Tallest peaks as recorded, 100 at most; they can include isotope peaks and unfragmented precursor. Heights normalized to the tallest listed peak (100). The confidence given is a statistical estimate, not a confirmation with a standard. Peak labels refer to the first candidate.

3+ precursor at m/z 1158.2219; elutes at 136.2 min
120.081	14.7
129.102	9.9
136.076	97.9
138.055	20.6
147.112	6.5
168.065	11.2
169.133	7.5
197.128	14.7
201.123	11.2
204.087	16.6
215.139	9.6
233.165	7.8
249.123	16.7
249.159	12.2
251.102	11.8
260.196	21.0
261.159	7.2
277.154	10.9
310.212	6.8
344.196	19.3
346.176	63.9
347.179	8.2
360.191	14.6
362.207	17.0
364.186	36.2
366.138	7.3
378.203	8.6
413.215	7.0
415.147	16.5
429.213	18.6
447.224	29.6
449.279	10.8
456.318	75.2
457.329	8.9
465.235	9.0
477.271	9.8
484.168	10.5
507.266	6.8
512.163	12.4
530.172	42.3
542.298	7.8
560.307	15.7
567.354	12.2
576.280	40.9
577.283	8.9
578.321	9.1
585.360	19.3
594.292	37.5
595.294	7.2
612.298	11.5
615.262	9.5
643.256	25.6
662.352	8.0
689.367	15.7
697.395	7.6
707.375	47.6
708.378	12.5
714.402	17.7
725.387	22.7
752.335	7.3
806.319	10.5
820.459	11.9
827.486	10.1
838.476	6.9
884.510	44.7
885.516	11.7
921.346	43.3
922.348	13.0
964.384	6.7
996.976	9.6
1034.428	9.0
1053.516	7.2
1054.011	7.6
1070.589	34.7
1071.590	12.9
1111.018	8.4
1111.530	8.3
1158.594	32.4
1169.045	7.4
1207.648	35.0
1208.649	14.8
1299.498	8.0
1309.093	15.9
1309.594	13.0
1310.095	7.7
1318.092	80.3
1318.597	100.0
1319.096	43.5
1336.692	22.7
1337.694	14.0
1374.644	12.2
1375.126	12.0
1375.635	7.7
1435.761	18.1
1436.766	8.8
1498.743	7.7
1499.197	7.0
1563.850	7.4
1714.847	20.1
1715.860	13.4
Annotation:
  120.08 immonium F
  129.10 y1-H2O+
  136.08 immonium Y
  147.11 y1+
  169.13 internal-PV-CO
  197.13 internal-PV
  201.12 b2+
  215.14 internal-LT
  233.17 internal-FI-CO
  249.12 internal-TF
  249.16 internal-YL-CO
  251.10 internal-SY
  260.20 y2+
  261.16 internal-FI
  277.15 internal-YL
  310.21 internal-PVL
  344.20 internal-LTF-H2O
  346.18 b3-H2O+
  347.18 b3-H2O+ 13C
  360.19 internal-YLT-H2O
  362.21 internal-LTF
  364.19 b3+
  378.20 internal-YLT
  415.15 internal-PSDD
  449.28 a4+
  456.32 y4+
  465.24 internal-SYLT
  477.27 b4+
  530.17 internal-PSDDD
  560.31 b5-H2O+
  567.35 y5-H2O+
  578.32 b5+
  585.36 y5+
  643.26 internal-PSDDDI
  697.40 a6+
  707.38 b6-H2O+
  708.38 b6-H2O+ 13C
  714.40 y6+
  725.39 b6+
  820.46 b7-H2O+
  827.49 y7+
  838.48 b7+
  884.51 y8+
  885.52 y8+ 13C
  996.98 y16++
  1053.52 y17++
  1054.01 y17++ 13C
  1070.59 y9+
  1071.59 y9+ 13C
  1111.02 y18++
  1207.65 y10+
  1208.65 y10+ 13C
  1309.09 y22-H2O++
  1309.59 y22-H2O++ 13C
  1310.10 y22-H2O++ 13C2
  1318.09 y22++
  1318.60 y22++ 13C
  1319.10 y22++ 13C2
  1336.69 y11+
  1337.69 y11+ 13C
  1374.64 y23++
  1435.76 y12+
  1436.77 y12+ 13C
  1563.85 y13+
  1714.85 y14+
  1715.86 y14+ 13C
Best candidate: LSYLTFIPSDDDIYDC[Trioxidation]KVEHWGLEEPVLK
How sure: 90%
PTMs: trioxidation on C16
Monoisotopic mass: 3471.6432 Da
Share of listed intensity explained: 74%
Backbone bonds with an ion: 22 of 28
Observed mass: 3471.644 Da

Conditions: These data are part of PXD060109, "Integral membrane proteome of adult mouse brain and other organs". The sample under study is from Mus musculus. Experimental condition: genotype: wild type; material: spleen; extract: integral membrane fraction (carbonate-extracted); time: adult. The digest was prepared with trypsin.